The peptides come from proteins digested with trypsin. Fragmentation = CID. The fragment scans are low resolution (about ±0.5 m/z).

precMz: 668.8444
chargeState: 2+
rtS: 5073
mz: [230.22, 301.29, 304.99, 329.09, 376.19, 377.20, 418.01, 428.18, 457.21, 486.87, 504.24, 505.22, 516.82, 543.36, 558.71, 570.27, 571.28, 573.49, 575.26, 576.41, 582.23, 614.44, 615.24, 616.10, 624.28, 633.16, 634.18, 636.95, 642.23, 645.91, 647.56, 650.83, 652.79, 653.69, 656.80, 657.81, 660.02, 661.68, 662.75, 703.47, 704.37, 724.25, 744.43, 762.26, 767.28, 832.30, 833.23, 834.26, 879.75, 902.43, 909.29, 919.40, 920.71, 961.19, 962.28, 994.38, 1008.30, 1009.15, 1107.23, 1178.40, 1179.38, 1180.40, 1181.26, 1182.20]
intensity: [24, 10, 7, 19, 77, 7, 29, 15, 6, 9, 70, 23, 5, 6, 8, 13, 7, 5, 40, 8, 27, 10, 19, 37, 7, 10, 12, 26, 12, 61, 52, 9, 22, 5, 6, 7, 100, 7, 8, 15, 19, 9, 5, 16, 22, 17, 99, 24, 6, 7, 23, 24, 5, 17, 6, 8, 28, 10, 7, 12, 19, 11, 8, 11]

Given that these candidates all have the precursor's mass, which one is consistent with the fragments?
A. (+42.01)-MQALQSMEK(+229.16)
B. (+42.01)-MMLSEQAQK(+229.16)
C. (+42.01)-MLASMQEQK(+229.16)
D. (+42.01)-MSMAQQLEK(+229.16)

Selected: B, (+42.01)-MMLSEQAQK(+229.16).

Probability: 99%
Fragment annotation: b2 = 304.99 | y1 = 376.19 | y1+i = 377.20 | b3 = 418.01 | y2 = 504.24 | y2+i = 505.22 | y7^2 = 516.82 | y3 = 575.26 | y3+i = 576.41 | y8^2 = 582.23 | b5-H2O = 616.10 | b5 = 634.18 | prec-H2O^2 = 660.02 | y4 = 703.47 | b6 = 762.26 | y5 = 832.30 | b7 = 833.23 | b7+i = 834.26 | y6-NH3 = 902.43 | y6 = 919.40 | b8 = 961.19 | b8+i = 962.28